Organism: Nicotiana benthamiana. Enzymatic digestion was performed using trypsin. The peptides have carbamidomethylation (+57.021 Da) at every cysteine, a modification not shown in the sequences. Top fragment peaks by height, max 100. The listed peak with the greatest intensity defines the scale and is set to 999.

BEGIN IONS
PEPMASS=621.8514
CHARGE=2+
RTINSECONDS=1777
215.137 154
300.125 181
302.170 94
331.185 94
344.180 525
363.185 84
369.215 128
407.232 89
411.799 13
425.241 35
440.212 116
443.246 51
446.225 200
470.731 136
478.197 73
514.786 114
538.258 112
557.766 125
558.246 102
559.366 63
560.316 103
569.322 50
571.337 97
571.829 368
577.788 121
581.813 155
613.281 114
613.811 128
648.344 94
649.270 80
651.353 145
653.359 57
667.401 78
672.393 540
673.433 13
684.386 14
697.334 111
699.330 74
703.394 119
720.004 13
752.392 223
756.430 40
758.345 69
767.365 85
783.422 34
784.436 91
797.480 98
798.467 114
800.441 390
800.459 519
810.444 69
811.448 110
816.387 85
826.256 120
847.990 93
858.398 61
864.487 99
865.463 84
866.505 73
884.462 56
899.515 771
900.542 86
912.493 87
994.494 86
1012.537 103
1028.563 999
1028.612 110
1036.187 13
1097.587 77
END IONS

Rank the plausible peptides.
TLEVQILDPSK
Match probability: 99%

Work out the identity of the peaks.
1028.563 y9, 899.515 y8, 672.393 y6, 344.180 b3, 800.459 y7, 446.225 y4, 215.137 b2, 514.786 y9^2, 797.480 b7, 571.337 y10^2, 912.493 b8, 443.246 b4, 425.241 b4-18, 783.422 y7-17, 684.386 b6

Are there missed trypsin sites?
Missed cleavages: none.

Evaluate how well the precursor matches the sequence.
Using the theoretical m/z of 621.8506, one obtains an error of +1.2 ppm.

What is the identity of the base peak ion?
The peak at m/z 1028.563 comes from y9, that is, the last 9 residues (EVQILDPSK), charge 1+.

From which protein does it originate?
Synaptotagmin-1-like (LOC104216324, A0A1U7VIB4, Nicotiana sylvestris), residues 243 to 253; the same sequence is also encoded elsewhere (other genes: 3).